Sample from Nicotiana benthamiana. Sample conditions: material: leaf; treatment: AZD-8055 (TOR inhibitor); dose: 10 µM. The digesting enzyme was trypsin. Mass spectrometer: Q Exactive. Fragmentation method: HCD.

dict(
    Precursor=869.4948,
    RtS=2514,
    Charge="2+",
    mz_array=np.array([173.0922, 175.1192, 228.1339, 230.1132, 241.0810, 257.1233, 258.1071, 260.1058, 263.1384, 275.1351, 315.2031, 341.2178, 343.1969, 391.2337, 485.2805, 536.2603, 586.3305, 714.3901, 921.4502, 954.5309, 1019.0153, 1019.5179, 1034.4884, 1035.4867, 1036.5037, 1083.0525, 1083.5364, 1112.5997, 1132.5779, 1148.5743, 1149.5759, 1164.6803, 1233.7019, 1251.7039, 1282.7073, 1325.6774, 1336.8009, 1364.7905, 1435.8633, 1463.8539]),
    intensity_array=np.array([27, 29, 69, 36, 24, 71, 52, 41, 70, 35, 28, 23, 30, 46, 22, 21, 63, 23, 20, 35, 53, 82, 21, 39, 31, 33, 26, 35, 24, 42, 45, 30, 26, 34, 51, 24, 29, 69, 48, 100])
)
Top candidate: TAGLIGLGRDPLSIVQQ
Chance of being right: 99%
Also possible: none
Chemical formula: C76H132N22O24
Monoisotopic mass: 1736.9785 Da
Mass error: -2.0 ppm
Explained intensity: 51%
Backbone bonds with an ion: 10 of 16
Peptide ends: one end was not made by the enzyme
Interpreted peaks: 173.0922 b2; 228.1339 int. GLG; 230.1132 b3; 257.1233 y2-18; 258.1071 y2-17; 275.1351 y2; 315.2031 a4; 341.2178 int. IVQ; 343.1969 b4; 954.5309 b10; 1112.5997 y10; 1164.6803 b12; 1233.7019 b13-18; 1251.7039 b13; 1282.7073 y12; 1336.8009 a14; 1364.7905 b14; 1435.8633 a15; 1463.8539 b15